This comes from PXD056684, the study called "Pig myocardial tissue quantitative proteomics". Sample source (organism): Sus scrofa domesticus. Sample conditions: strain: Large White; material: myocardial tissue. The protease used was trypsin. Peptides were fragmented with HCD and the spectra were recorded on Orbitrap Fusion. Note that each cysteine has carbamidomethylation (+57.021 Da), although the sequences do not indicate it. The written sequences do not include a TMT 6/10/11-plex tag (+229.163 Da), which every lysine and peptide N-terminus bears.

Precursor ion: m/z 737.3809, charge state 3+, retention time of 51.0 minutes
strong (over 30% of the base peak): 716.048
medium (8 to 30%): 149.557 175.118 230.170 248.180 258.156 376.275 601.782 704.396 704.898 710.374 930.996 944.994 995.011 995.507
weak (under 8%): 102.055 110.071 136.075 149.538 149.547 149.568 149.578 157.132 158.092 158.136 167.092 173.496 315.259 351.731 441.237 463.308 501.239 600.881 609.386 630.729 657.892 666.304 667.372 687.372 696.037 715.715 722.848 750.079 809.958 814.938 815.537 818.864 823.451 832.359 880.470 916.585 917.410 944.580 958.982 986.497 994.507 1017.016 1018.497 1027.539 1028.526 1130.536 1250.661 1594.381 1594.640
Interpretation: KVEEVRDAMENEM[+15.9949]R (very likely)
Chemical formula: C85[13C]8H158N24[15N]2O31S2 | Precursor mass error: -1.3 ppm | Backbone bonds with an ion: 7 of 13 | Residues the ladder does not order: K1-E3, V5-D7, A8-E10
Explained peaks: 716.05: parent-CH4SO^3+, 230.17: cleaved tag, 175.12: y1, 258.16: y2-CH4SO, 944.99: b12^2+, 944.58: b4, 657.89: b7^2+, 823.45: b10^2+, 832.36: y7-CH4SO, 158.09: y1-NH3, 815.54: b3, 880.47: b11^2+, 102.06: imm(E), 501.24: y4-CH4SO, 814.94: b10-NH3^2+, 916.59: a4